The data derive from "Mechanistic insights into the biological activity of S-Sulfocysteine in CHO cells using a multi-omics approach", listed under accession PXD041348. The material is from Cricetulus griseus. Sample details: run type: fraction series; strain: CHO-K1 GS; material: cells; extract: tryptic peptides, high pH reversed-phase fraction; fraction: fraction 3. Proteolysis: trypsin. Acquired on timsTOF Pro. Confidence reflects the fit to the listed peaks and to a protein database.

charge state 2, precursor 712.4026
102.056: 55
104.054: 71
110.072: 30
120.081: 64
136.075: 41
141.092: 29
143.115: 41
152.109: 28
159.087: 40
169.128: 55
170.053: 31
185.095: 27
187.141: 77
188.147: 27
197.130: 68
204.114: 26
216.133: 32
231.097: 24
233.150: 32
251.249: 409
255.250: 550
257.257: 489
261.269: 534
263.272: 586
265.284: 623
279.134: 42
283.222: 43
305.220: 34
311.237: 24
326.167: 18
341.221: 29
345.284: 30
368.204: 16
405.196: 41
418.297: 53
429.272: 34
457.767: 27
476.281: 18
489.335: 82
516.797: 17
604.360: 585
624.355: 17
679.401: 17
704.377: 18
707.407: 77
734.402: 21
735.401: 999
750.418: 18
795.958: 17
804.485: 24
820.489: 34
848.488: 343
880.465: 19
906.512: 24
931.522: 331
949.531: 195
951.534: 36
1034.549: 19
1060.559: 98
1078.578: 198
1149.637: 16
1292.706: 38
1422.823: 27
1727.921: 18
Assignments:
mz,ion
233.150,y2
418.297,b1
489.335,b2
604.360,b3
735.401,b4
848.488,b5
949.531,b6
1078.578,b7
1292.706,b9
931.522,b6-H2O
1060.559,b7-H2O
707.407,a4
820.489,a5
102.056,imm. E
104.054,imm. M
Candidates:
* [TMTpro]-LADMLTEITL [99%]
Mods: a TMTpro tag on the N-terminus
Chemical formula: C57[13C]7H111N11[15N]2O20S
Calculated monoisotopic mass: 1422.7965 Da
Precursor error: -4.1 ppm
Intensity explained: 42%
Bonds covered: 9 of 9
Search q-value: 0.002
Observed mass: 1422.791 Da
Peptide ends: one end was not made by the enzyme